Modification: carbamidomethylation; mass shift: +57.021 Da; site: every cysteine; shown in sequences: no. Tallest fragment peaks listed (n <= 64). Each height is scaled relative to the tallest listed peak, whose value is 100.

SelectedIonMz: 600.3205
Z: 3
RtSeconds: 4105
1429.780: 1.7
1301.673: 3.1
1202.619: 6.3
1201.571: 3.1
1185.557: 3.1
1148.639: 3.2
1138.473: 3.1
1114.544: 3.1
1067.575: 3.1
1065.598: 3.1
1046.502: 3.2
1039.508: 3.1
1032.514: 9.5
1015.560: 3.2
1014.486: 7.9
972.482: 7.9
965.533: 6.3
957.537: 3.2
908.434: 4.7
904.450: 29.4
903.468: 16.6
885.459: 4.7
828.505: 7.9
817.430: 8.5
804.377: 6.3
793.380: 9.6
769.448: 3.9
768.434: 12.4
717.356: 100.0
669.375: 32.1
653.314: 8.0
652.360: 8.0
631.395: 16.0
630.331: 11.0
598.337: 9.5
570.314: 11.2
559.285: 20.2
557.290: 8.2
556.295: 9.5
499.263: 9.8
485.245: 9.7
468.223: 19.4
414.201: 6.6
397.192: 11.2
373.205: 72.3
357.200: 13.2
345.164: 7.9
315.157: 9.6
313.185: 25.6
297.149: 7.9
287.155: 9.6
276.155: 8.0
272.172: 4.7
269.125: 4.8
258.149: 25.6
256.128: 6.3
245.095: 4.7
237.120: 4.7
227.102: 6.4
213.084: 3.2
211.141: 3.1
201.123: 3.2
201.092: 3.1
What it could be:
#1 LAQWVAVQSVSAWPEK 99%
Modifications: none; Calculated mass: 1797.9414 Da; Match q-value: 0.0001; Observed mass: 1797.940 Da; Residues the ladder does not order: L1-Q3, S9-V10, E15-K16
Labelled peaks: 276.155 (y_2); 373.205 (y_3); 559.285 (y_4); 630.331 (y_5); 717.356 (y_6); 903.468 (y_8); 313.185 (b_3); 499.263 (b_4); 598.337 (b_5); 669.375 (b_6); 768.434 (b_7); 258.149 (y_2-H2O); 885.459 (y_8-H2O); 1014.486 (y_9-NH3); 557.290 (y_10-NH3++); 965.533 (b_9-H2O); 227.102 (int(PE))

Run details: This sample is of Oncorhynchus mykiss origin. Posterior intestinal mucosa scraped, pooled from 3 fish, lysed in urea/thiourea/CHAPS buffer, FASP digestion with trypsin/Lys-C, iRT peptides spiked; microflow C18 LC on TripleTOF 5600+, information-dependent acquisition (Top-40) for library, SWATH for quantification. Experimental condition: material: posterior intestinal mucosa; treatment: mock exposure (sterile tryptic soya broth); time: 3 days post exposure; extract: FASP tryptic digest. Proteins were subjected to digestion with trypsin. MS/MS acquired on TripleTOF 5600.